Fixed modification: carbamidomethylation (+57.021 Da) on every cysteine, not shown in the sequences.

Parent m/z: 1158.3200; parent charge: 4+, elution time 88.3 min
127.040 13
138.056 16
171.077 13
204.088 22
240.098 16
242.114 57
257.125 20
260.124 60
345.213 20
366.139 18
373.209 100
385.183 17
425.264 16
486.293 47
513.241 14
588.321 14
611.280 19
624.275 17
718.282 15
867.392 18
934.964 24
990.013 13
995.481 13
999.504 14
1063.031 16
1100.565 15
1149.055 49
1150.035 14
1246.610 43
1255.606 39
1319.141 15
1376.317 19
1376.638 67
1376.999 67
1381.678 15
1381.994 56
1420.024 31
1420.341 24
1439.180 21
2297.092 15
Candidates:
#1 STAILPEQQQQQQQQQQQQQQQQQQQQQQQQQQYHIR selected as M+1 (prob. 80%)
#2 something else (prob. 20%)
Fragment ions:
b2-H2O	171.077
b3-H2O	242.114
internal QQ	257.125
b3	260.124
a4	345.213
b4	373.209
internal QQQ	385.183
y3	425.264
b5	486.293
internal QQQQ	513.241
internal PEQQQ	611.280
y14 2+	934.964
y16 2+	1063.031
y8	1100.565
y20 2+	1319.141
y32 3+	1381.994

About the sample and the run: The sample originates from Homo sapiens. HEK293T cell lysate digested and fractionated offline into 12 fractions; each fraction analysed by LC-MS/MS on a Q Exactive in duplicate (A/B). Experimental condition: strain: HEK293T; material: cells; method: Q Exactive, data-dependent MS/MS. The digestion used trypsin. Acquired with HCD fragmentation.